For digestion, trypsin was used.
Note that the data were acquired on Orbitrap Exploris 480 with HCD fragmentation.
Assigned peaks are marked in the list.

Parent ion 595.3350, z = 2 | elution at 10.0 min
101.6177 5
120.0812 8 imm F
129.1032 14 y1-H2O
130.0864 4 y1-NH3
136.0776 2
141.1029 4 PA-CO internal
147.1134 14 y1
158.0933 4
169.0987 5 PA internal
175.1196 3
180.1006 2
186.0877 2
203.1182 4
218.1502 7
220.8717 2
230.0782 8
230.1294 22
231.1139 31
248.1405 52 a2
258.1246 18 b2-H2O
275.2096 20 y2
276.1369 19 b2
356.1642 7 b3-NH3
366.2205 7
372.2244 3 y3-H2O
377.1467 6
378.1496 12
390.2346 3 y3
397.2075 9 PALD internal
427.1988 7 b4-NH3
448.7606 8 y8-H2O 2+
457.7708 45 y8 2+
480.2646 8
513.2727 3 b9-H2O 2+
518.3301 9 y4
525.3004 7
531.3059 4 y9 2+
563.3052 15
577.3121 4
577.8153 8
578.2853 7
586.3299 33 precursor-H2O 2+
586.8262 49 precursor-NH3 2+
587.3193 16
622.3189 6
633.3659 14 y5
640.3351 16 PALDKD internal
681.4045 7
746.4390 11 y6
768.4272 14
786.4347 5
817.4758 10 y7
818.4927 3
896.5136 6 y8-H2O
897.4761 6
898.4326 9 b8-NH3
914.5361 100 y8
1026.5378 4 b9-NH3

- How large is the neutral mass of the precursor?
  First m/z − 1.00728, then × 2: 1188.655 Da.

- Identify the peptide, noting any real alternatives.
  QFPALDKDKK - very strong

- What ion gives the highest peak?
  The identity of the m/z 914.5361 peak is y8: the last 8 residues (PALDKDKK), charge 1+.

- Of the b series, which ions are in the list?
  b2.